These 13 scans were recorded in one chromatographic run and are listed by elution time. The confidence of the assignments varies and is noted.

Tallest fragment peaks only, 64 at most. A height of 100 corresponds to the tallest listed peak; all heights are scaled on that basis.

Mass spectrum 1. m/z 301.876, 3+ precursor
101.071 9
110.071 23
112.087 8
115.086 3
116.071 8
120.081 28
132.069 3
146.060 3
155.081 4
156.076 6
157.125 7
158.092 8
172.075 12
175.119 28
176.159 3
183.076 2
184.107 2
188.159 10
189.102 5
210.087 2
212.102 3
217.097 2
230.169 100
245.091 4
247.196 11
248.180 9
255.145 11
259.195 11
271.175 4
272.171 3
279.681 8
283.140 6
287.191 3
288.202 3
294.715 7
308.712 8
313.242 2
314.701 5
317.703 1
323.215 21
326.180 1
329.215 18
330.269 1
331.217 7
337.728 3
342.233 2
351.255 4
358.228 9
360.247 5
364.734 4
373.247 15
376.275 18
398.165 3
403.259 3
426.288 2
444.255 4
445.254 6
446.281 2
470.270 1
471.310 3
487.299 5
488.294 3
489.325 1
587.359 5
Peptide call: none found
Measured neutral mass: 902.606 Da

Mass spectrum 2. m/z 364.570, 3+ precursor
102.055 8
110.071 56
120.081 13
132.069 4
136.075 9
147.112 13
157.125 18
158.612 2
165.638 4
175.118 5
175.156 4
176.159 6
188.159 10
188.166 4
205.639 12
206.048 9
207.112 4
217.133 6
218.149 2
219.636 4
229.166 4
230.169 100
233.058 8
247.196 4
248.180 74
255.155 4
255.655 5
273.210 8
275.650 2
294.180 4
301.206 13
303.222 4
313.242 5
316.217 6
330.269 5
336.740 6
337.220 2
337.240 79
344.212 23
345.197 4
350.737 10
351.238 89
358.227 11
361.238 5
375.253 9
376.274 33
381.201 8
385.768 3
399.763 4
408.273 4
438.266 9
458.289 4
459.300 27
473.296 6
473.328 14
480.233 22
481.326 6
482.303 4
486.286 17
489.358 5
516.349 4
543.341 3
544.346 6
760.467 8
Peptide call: no reliable match
Measured neutral mass: 1090.688 Da

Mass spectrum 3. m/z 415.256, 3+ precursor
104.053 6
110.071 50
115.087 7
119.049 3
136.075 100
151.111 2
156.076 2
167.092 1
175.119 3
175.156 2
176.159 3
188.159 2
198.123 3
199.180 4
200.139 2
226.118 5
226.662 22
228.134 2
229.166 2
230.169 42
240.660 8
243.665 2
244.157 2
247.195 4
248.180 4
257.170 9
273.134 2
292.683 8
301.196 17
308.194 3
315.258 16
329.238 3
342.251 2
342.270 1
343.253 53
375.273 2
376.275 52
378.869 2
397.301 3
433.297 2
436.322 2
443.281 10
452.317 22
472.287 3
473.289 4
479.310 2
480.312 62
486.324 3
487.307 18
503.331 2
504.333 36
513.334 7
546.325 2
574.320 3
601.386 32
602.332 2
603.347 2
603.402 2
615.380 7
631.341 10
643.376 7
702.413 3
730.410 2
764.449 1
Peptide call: [TMT6plex]-NWIPAGK[TMT6plex] (about even)
Measured neutral mass: 1242.746 Da
Matched peaks:
* 226.118 = PAG internal
* 230.169 = whole tag
* 244.157 = y3-NH3++
* 292.683 = y4-NH3++
* 301.196 = y4++
* 376.275 = y1
* 433.297 = y2
* 486.324 = y3-H2O
* 487.307 = y3-NH3
* 504.333 = y3
* 601.386 = y4
* 615.380 = a3
* 643.376 = b3

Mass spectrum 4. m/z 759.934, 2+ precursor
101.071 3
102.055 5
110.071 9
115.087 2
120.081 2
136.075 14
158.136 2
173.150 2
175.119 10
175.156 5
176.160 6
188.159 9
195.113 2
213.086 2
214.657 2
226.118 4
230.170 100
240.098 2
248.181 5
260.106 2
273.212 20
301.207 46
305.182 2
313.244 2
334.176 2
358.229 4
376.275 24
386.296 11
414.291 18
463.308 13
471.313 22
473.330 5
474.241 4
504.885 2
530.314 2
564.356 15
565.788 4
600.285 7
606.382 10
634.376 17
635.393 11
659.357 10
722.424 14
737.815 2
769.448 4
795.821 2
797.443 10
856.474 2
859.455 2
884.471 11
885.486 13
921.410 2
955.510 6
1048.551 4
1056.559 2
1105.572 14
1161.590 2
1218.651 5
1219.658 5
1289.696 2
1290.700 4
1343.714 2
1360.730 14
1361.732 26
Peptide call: not identified
Measured neutral mass: 1517.853 Da

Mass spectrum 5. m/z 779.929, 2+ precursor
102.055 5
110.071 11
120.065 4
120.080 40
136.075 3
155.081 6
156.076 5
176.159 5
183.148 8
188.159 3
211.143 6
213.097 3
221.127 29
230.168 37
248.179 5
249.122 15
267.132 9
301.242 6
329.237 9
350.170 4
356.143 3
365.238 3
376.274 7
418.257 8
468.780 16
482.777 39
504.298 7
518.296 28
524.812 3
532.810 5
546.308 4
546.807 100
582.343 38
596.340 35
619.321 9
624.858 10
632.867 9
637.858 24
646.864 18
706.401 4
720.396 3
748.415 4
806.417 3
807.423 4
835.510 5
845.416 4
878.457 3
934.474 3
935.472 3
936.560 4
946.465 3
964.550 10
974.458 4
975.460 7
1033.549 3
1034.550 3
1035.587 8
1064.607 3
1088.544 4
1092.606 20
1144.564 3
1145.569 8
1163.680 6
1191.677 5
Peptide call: unassigned
Measured neutral mass: 1557.843 Da

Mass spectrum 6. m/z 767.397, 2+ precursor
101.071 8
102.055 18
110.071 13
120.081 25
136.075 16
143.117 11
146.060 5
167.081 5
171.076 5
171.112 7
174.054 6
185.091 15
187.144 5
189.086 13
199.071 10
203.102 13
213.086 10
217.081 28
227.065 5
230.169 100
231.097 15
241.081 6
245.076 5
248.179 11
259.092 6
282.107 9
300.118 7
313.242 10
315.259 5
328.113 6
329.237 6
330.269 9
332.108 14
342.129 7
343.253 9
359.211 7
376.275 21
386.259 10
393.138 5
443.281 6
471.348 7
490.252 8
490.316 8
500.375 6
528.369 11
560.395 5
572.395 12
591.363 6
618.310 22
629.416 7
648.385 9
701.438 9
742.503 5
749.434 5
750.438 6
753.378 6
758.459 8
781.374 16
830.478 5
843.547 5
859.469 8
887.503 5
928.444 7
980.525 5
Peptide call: no peptide assigned
Measured neutral mass: 1532.779 Da

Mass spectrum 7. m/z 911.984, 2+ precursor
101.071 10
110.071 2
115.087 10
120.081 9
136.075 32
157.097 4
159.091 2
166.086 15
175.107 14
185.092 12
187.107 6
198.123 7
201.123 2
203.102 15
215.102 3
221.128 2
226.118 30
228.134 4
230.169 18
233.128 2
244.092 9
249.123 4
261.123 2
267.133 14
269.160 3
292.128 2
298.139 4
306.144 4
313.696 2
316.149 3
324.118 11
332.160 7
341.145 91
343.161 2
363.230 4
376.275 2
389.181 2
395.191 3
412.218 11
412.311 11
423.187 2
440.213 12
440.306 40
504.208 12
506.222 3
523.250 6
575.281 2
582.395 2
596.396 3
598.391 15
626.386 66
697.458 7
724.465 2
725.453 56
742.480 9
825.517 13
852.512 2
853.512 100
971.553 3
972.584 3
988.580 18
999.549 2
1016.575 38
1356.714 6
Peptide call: unknown
Measured neutral mass: 1821.953 Da

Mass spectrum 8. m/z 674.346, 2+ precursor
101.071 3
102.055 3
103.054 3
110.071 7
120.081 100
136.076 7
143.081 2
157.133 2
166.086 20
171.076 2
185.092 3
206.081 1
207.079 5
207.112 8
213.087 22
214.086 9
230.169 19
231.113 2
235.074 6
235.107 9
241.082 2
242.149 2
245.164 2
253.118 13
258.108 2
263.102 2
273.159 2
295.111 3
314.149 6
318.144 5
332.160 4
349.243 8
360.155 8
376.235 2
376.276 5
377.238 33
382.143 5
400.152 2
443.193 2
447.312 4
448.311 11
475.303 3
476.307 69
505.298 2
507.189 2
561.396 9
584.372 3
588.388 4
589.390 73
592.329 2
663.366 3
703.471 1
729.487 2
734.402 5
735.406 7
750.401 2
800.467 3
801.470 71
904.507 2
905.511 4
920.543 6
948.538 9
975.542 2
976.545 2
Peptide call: unknown
Measured neutral mass: 1346.677 Da

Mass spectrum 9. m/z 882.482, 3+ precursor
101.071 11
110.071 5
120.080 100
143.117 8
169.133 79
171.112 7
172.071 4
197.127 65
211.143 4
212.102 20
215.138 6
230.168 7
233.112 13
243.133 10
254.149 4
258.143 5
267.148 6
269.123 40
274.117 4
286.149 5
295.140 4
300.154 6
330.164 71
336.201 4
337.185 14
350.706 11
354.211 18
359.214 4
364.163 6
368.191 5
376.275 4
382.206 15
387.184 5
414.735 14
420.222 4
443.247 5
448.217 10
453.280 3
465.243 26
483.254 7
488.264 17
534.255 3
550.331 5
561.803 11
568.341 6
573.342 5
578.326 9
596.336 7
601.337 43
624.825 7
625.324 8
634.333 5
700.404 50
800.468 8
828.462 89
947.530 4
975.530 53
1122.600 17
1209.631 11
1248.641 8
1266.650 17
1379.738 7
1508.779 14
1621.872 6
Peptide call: no peptide assigned
Measured neutral mass: 2644.424 Da

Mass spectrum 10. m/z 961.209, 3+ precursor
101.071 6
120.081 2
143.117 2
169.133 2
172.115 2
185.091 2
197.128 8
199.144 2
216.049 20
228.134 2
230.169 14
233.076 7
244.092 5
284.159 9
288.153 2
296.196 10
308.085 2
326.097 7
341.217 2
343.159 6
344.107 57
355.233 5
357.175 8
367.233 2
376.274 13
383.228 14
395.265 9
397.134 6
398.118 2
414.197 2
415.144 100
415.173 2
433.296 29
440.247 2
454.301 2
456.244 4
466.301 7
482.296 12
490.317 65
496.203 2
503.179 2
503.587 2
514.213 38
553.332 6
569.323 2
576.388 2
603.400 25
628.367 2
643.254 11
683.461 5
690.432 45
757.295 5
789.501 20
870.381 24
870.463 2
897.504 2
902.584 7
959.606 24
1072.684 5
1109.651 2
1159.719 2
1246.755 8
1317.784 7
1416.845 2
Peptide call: no reliable match
Measured neutral mass: 2880.605 Da

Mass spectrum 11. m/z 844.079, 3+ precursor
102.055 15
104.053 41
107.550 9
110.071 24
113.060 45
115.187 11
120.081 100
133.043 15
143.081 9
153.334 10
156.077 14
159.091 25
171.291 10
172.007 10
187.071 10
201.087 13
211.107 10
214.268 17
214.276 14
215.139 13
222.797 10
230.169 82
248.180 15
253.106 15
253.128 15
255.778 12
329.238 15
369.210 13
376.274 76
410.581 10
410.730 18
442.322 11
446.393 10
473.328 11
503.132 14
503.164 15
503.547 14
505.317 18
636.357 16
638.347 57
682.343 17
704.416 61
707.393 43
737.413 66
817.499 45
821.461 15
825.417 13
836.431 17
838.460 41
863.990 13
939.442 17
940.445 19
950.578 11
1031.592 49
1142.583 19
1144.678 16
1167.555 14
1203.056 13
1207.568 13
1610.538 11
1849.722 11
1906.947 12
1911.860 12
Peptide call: none found
Measured neutral mass: 2529.215 Da

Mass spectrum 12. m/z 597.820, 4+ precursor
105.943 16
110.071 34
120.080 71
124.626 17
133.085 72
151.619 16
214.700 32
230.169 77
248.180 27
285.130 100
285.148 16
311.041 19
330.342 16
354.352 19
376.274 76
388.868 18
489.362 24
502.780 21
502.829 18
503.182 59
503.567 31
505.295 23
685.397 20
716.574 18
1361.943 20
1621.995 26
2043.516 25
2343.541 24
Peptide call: unknown
Measured neutral mass: 2387.251 Da

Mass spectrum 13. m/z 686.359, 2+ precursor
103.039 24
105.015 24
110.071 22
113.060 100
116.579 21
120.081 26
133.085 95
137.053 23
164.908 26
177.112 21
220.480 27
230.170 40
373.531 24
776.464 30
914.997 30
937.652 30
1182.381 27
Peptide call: no confident match
Measured neutral mass: 1370.703 Da

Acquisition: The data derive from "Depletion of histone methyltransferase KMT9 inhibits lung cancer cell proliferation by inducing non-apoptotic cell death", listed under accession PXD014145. Organism of origin: Homo sapiens. Experimental condition: strain: A549; material: cells; time: 3 days after transfection; medium: DMEM with 10% fetal calf serum; mixed conditions: siControl and siKMT9alpha knock-down, 4 replicates each. The protease here was trypsin. The instrument in this experiment was Q Exactive; ions were fragmented by HCD.